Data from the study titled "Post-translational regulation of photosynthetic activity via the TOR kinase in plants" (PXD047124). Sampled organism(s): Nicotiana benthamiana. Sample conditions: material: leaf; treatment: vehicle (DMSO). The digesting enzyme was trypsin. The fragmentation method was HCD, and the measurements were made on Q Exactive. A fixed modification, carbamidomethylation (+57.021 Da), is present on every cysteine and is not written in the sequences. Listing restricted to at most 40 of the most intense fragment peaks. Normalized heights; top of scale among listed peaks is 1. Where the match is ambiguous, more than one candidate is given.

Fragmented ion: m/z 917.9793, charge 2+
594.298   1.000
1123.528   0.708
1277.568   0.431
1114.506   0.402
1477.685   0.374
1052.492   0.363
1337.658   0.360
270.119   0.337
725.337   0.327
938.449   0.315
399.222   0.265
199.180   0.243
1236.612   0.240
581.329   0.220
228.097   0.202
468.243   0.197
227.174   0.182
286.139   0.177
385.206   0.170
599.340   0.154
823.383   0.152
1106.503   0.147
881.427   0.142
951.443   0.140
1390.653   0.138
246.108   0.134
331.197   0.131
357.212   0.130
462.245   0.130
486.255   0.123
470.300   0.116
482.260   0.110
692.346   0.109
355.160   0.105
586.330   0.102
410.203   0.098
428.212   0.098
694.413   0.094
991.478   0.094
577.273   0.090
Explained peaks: 270.12 (y_2), 594.30 (y_5), 725.34 (y_6), 881.43 (y_8), 938.45 (y_9), 1052.49 (y_10), 1123.53 (y_11), 1236.61 (y_12), 1337.66 (y_13), 227.17 (b_2), 399.22 (b_4), 599.34 (b_6), 577.27 (y_5-NH3), 1106.50 (y_11-NH3), 581.33 (b_6-H2O), 694.41 (b_7-H2O), 199.18 (a_2), 286.14 (int(LGD)), 385.21 (int(LGDV)), 462.25 (int(PNIH))
Ranked matches:
#1 LLGDVTIANGGVMPNIHN	secure
Formula: C79H131N23O25S
Share of listed intensity explained: 63%
Bond coverage: 11 of 17
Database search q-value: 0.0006
Observed mass: 1833.944 Da
Residues whose order the peaks leave open: G3-D4, G11-V12, P14-I16, H17-N18